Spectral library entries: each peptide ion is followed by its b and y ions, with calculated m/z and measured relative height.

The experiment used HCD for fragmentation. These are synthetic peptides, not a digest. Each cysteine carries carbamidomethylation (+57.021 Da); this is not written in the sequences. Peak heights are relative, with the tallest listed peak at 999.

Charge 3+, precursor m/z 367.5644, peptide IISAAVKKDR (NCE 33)
175.119  559 [y1], 227.175  60 [b2], 273.672  130 [y4 2+],
290.146  100 [y2], 323.206  160 [y5 2+], 358.724  340 [y6 2+],
394.243  280 [y7 2+], 418.241  490 [y3], 437.759  869 [y8 2+],
494.301  160 [y9 2+], 546.336  999 [y4], 645.404  539 [y5],
716.441  519 [y6], 787.478  220 [y7], 874.510  300 [y8]

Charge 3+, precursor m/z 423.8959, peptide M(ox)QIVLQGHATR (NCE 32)
175.119  240 [y1], 242.635  200 [y4 2+], 271.146  170 [y5 2+],
276.101  260 [b2], 276.167  120 [y2], 335.175  230 [y6 2+],
347.204  450 [y3], 389.185  120 [b3], 391.717  599 [y7 2+],
441.251  260 [y8 2+], 484.263  250 [y4], 488.254  60 [b4],
497.793  50 [y9 2+], 541.284  999 [y5], 669.343  759 [y6],
782.427  599 [y7], 881.495  140 [y8]

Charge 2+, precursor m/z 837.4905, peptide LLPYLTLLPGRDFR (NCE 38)
175.119  130 [y1], 227.175  80 [b2], 322.187  999 [y2],
324.228  30 [b3], 437.214  30 [y3], 487.292  40 [b4],
537.806  10 [y9 2+], 594.348  20 [y10 2+], 675.880  20 [y11 2+],
701.423  60 [b6], 724.406  380 [y12 2+], 747.390  140 [y6],
780.948  50 [y13 2+], 814.507  20 [b7], 860.474  50 [y7],
973.558  40 [y8], 1074.605  80 [y9], 1187.690  40 [y10],
1350.753  20 [y11], 1352.794  170 [b12], 1447.806  40 [y12]

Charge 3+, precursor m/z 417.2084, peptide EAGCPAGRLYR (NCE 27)
175.119  20 [y1], 332.698  30 [y5 2+], 368.217  40 [y6 2+],
416.743  999 [y7 2+], 496.758  50 [y8 2+], 525.269  220 [y9 2+],
560.788  40 [y10 2+]

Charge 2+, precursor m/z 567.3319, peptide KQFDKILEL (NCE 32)
132.102  500 [y1], 257.161  300 [b2], 261.145  433 [y2],
374.229  133 [y3], 380.721  200 [b6 2+], 404.229  200 [b3],
437.263  333 [b7 2+], 501.785  500 [b8 2+], 519.256  833 [b4],
615.408  167 [y5], 647.351  666 [b5], 730.435  200 [y6],
760.435  999 [b6], 873.519  833 [b7], 877.503  733 [y7],
1002.562  200 [b8], 1005.562  333 [y8]

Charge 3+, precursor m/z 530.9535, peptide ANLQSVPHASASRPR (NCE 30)
175.119  20 [y1], 186.087  330 [b2], 299.171  130 [b3],
441.239  30 [y8 2+], 489.765  759 [y9 2+], 539.299  180 [y10 2+],
582.815  999 [y11 2+], 646.845  769 [y12 2+], 673.374  20 [y6],
703.387  460 [y13 2+], 708.871  20 [b14 2+], 744.411  40 [y7],
760.408  20 [y14 2+], 978.523  30 [y9]